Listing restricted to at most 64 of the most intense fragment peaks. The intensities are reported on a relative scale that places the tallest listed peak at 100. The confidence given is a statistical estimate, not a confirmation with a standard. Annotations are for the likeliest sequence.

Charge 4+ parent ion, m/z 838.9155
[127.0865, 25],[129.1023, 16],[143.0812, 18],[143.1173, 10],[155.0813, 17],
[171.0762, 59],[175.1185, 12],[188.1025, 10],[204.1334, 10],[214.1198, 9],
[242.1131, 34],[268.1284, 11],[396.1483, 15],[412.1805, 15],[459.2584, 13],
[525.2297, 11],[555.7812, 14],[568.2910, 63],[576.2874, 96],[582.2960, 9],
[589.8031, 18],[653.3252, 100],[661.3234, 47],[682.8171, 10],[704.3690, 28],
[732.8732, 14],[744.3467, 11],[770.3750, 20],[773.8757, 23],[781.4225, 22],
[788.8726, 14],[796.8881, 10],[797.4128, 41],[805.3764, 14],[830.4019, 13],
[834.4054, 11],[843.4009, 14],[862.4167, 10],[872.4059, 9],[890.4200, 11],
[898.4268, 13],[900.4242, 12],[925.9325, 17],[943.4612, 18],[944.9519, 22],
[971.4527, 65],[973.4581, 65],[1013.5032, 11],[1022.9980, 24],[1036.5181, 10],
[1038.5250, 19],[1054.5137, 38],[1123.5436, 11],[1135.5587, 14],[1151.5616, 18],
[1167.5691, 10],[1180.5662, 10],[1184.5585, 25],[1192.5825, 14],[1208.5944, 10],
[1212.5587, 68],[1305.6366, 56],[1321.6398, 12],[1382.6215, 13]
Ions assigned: 175.1185 (y1 +R), 589.8031 (y12++), 788.8726 (y16++), 944.9519 (y20++), 973.4581 (y21++ +G), 1022.9980 (y22++ +V), 770.3750 (b8), 898.4268 (b10 +AG), 1123.5436 (b12 +PQ), 1180.5662 (b13 +G), 704.3690 (b15++ +KV), 732.8732 (b16++ +G), 834.4054 (b27+++), 568.2910 (y6-NH3), 143.1173 (a2), 242.1131 (internal GPS), 268.1284 (internal P[Oxidation]GP)
First choice: GLTGRP[Oxidation]GDAGPQGKVGPSGAPGEDGRP[Oxidation]GPP[Oxidation]GPQGAR
Chance of being right: 30%
Competing matches: something unlisted - 70%
Neutral mass: 3351.633 Da

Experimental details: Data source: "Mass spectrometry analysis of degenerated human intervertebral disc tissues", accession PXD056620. Sample organism: Homo sapiens. Sample details: material: intervertebral disc; clinical group: degenerative disc disease. The proteins had been digested by trypsin. Peptides were fragmented with HCD and the spectra were recorded on Q Exactive HF.